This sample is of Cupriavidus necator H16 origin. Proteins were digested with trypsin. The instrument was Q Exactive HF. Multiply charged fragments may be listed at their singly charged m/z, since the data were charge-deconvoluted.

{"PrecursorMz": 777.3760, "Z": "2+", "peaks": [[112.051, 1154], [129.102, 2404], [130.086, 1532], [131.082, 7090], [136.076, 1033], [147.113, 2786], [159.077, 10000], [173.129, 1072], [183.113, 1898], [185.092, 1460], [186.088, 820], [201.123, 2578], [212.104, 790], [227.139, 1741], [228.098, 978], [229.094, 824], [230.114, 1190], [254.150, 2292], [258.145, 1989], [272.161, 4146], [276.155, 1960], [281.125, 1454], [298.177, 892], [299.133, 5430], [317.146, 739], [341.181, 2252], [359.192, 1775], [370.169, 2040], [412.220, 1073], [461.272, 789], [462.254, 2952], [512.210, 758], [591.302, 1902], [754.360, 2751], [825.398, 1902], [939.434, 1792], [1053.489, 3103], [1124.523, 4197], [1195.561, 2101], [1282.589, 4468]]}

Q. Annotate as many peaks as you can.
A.
129.10 y1-H2O
130.09 y1-NH3
131.08 a2
136.08 imm Y
147.11 y1
159.08 b2
173.13 internal-IS-CO
183.11 internal-IS-H2O
186.09 internal-AN
201.12 internal-IS
212.10 internal-SAA-H2O
229.09 internal-NN
230.11 internal-SAA
254.15 b3-H2O
258.15 y2-H2O
272.16 b3
276.16 y2
341.18 b4-H2O
359.19 b4
412.22 b5-H2O
462.25 y4
591.30 y5
754.36 y6
825.40 y7
939.43 y8
1053.49 y9
1124.52 y10
1195.56 y11
1282.59 y12

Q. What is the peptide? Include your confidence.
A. SAISAANNAYESVQ[+0.9840]K
How sure: 99%

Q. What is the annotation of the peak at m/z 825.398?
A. m/z 825.398 corresponds to y7, i.e. the last 7 residues (AYESVQK), charge 1+.

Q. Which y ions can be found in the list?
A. y1, y2, y4, y5, y6, y7, y8, y9, y10, y11 and y12.

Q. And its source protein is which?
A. Phasin (phaP1, Q0KBV4), residues 136 to 150.